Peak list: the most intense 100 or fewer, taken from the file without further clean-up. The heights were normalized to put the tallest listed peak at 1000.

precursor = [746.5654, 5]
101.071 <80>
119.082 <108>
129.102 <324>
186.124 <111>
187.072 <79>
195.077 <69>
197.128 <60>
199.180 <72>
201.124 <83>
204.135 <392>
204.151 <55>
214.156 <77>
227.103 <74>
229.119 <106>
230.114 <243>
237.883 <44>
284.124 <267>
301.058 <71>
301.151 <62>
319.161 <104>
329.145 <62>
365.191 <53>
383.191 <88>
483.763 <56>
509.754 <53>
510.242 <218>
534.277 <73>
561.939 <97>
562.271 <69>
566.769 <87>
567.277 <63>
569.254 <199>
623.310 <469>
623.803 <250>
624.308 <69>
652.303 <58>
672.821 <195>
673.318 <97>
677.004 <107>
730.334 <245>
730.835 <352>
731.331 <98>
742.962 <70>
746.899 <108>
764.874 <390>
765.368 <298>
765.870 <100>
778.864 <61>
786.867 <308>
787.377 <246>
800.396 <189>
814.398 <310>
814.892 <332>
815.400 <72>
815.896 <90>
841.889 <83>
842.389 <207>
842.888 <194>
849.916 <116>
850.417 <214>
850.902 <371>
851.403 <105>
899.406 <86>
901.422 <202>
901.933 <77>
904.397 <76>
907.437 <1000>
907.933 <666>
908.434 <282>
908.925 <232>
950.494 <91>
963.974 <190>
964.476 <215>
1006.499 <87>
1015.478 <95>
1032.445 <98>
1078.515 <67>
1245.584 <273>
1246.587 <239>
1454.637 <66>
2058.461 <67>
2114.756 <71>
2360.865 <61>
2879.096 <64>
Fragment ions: 204.135 y2, 319.161 y3, 652.303 y5, 904.397 y7, 1032.445 y8, 1245.584 y10, 672.821 y11^2, 730.334 y12^2, 786.867 y13^2, 850.902 y14^2, 901.422 y15^2, 1015.478 y17^2, 509.754 b8^2, 566.769 b9^2, 623.310 b10^2, 764.874 b13^2, 510.242 b13^3, 814.398 b14^2, 849.916 b15^2, 907.437 b16^2, 963.974 b17^2, 1078.515 b19^2, 129.102 y1-H2O, 186.124 y2-H2O, 301.151 y3-H2O, 841.889 y14-H2O^2, 842.389 y14-NH3^2, 1006.499 y17-H2O^2, 199.180 a2, 742.962 prec-NH3^5, 187.072 EG internal, 201.124 DL-CO internal, 227.103 PE internal, 229.119 DL internal, 230.114 TQ internal, 284.124 PEG internal, 329.145 DVN internal, 365.191 HNL internal, 383.191 PEGV internal, 569.254 PEGVAD internal, 101.071 imm. Q, 673.318 y11^2 isotope, 730.835 y12^2 isotope, 731.331 y12^2 2nd isotope, 814.892 b14^2 isotope, 815.400 b14^2 2nd isotope, 815.896 b14^2 3rd isotope, 842.888 y14-NH3^2 isotope, 850.417 b15^2 isotope, 851.403 y14^2 isotope, 907.933 b16^2 isotope, 908.434 b16^2 2nd isotope, 964.476 b17^2 isotope, 1246.587 y10 isotope
Putative peptide: ILKDHNC[+57.0215]HNLPEGVADLTQIDVNVQDHFWDGK selected as M+1
Confidence: highly likely
Formula: C163H247N47O52S
Calculated monoisotopic mass: 3726.7849 Da
Bond coverage: 18 of 31
Taxon: Homo sapiens
Observed mass: 3727.791 Da (M+1 peak)
Stretches of unproven order: I1-H8, P11-G13, N23-V24, D26-H27, F28-W29, G31-K32

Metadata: Species: Homo sapiens. Which fragmentation method? HCD.